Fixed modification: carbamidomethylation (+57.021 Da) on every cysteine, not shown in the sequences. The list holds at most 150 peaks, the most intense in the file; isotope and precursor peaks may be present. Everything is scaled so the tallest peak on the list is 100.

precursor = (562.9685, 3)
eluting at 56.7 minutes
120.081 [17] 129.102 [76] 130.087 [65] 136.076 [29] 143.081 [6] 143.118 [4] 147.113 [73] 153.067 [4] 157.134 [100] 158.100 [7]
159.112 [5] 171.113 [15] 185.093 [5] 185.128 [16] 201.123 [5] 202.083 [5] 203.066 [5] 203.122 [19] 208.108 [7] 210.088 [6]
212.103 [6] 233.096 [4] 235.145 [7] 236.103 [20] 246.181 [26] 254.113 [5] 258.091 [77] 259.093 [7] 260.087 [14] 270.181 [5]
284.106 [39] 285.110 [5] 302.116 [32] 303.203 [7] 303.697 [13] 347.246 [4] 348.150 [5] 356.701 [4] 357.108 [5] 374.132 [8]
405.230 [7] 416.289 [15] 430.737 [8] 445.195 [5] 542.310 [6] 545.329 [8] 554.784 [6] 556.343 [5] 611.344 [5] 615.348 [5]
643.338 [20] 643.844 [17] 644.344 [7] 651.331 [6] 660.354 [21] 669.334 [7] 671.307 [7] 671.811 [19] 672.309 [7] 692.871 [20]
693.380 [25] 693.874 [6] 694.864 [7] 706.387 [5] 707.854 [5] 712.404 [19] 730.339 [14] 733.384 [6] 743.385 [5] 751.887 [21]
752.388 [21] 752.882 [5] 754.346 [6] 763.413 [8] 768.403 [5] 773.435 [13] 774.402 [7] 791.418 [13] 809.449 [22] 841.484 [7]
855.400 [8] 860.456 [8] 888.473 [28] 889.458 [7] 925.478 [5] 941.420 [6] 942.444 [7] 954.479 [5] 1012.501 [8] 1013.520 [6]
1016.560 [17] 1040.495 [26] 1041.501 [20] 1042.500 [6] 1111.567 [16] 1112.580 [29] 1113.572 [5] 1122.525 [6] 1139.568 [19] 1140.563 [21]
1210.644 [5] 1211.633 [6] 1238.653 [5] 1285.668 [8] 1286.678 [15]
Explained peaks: 147.113 [y1], 246.181 [y2], 303.203 [y3], 416.289 [y4], 545.329 [y5], 660.354 [y6], 773.435 [y7], 888.473 [y8], 1016.560 [y9], 694.864 [y13^2+], 751.887 [y14^2+], 185.128 [b2], 129.102 [y1-18], 130.087 [y1-17], 157.134 [a2], 260.087 [int SGD], 270.181 [int LGV], 374.132 [int NSGD], 752.388 [y14^2+ isotope]
ID: AINSGDIKDLN[+0.9840]ELGVK [99%]
Modified residues: deamidation on N11 | Theoretical neutral mass: 1685.8836 Da | Bonds covered: 11 of 15 | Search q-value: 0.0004 | Organism: Streptococcus mutans | Observed mass: 1685.884 Da | Stretches of unproven order: A1-I2, S4-I7

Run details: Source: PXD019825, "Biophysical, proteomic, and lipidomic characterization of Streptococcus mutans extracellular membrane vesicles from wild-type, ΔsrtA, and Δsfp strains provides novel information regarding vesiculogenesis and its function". Taxonomy: Streptococcus mutans serotype C. Cleavage enzyme: trypsin. The mass spectrometer was Q Exactive HF.